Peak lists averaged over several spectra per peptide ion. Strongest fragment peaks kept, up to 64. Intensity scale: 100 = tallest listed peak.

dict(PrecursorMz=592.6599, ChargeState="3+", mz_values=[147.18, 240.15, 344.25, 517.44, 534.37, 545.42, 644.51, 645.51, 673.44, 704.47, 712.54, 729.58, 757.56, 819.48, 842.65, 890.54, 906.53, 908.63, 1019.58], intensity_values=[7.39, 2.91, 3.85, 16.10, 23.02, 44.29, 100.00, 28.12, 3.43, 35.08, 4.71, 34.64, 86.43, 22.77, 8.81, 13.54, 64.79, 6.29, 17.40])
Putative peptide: RAGFIVLISDGLDGQSK
ID confidence: very strong
Not ruled out: none in contention
Backbone bonds with an ion: 8 of 16
Residues the ladder does not order: R1-I5, G11-L12, D13-S16
Explained peaks:
| m/z | ion |
|---|---|
| 147.18 | y1 |
| 344.25 | y3-H2O |
| 517.44 | a5 |
| 534.37 | y5 |
| 545.42 | b5 |
| 644.51 | b6 |
| 645.51 | b6 iso1 |
| 704.47 | y7 |
| 729.58 | a7 |
| 757.56 | b7 |
| 819.48 | y8 |
| 842.65 | a8 |
| 906.53 | y9 |
| 1019.58 | y10 |

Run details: Origin (species): Zea mays. Fragmentation type: HCD. MS2 resolution: low (0.5 m/z tolerance).